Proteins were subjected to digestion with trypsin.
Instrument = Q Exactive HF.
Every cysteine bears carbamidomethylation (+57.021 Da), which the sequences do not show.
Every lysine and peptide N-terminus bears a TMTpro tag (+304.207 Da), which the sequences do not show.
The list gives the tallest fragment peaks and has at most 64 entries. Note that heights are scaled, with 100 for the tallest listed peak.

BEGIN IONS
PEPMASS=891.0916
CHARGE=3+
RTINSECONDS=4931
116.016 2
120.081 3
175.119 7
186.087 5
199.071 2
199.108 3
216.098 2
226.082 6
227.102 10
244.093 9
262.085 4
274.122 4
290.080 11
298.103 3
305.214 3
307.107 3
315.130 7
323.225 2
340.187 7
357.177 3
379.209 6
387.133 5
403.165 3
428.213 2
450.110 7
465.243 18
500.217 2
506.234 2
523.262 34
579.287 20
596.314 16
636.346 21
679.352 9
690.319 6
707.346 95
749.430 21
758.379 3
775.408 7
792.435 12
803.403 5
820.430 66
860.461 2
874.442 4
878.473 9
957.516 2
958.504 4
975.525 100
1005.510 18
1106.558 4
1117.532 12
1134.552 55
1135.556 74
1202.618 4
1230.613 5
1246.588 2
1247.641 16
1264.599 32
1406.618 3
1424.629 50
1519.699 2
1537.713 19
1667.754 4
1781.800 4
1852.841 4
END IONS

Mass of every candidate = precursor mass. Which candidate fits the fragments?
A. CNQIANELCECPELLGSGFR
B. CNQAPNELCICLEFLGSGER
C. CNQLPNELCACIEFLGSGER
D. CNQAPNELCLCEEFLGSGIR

Option: A; peptide: CNQIANELCECPELLGSGFR. Matched b and y ions: 18 for A, 4 for B, 5 for C and 6 for D.

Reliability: secure
Fragment matches:
120.081	immonium F
175.119	y1
186.087	internal AN
199.108	internal PE-28
216.098	internal NE-28
226.082	internal NE-18
227.102	internal PE
244.093	internal NE
262.085	internal CE-28
274.122	internal LC
290.080	internal CE
305.214	whole tag
315.130	internal ANE
340.187	internal PEL
357.177	internal NEL
379.209	y3
387.133	internal ECP
403.165	internal ELC
428.213	internal IANE
450.110	internal CEC
465.243	b1
500.217	internal CPEL
506.234	y5-17
523.262	y5
579.287	b2
636.346	y6
679.352	a3
690.319	b3-17
707.346	b3
749.430	y7
792.435	a4
803.403	b4-17
820.430	b4
860.461	y8-18
874.442	b5-17
878.473	y8
957.516	y9-18
958.504	y9-17
975.525	y9
1005.510	b6
1106.558	a7
1117.532	b7-17
1134.552	b7
1135.556	y10
1230.613	b8-17
1246.588	y11-18
1247.641	b8
1264.599	y11
1406.618	y12-18
1424.629	y12
1537.713	y13